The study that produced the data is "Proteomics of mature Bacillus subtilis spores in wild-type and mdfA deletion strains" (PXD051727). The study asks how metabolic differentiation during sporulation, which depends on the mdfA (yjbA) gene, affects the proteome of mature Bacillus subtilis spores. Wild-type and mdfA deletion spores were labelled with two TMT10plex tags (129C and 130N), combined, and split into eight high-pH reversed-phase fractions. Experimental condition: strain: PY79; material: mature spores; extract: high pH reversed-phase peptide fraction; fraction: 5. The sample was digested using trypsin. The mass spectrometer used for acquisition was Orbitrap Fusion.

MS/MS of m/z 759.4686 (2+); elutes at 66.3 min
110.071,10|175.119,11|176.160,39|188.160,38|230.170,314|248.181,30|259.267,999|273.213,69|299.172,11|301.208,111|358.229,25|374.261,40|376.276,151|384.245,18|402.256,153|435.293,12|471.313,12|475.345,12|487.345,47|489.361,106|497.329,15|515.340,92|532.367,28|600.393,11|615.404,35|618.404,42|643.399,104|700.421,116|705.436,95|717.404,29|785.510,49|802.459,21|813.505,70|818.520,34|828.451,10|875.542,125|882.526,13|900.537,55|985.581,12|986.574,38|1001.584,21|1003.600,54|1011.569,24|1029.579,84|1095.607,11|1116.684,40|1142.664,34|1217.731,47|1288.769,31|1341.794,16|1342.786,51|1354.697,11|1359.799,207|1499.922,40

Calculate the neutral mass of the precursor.
The expression (m/z − 1.00728) × 2 evaluates to 1516.923 Da.

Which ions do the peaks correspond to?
{"y1": 376.276, "y2": 489.361, "y3": 618.404, "y4": 705.436, "y5": 818.520, "y6": 875.542, "y7": 1003.600, "y8": 1116.684, "y9": 1217.731, "b1": 301.208, "b2": 402.256, "b3": 515.340, "b4": 643.399, "b5": 700.421, "b6": 813.505, "b7": 900.537, "b8": 1029.579, "b9": 1142.664, "y3-H2O": 600.393, "y7-H2O": 985.581, "y7-NH3": 986.574, "b2-H2O": 384.245, "b3-H2O": 497.329, "b7-H2O": 882.526, "b8-H2O": 1011.569, "a1": 273.213, "a2": 374.261, "a3": 487.345, "a4": 615.404, "a6": 785.510, "a8": 1001.584, "int. LQG": 299.172, "tag ion": 230.170}

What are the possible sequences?
[TMT6plex]-ATLQGLSELK[TMT6plex]
P(correct): 99%

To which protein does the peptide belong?
Small ribosomal subunit protein uS5 (rpsE, P21467), residues 139 to 148.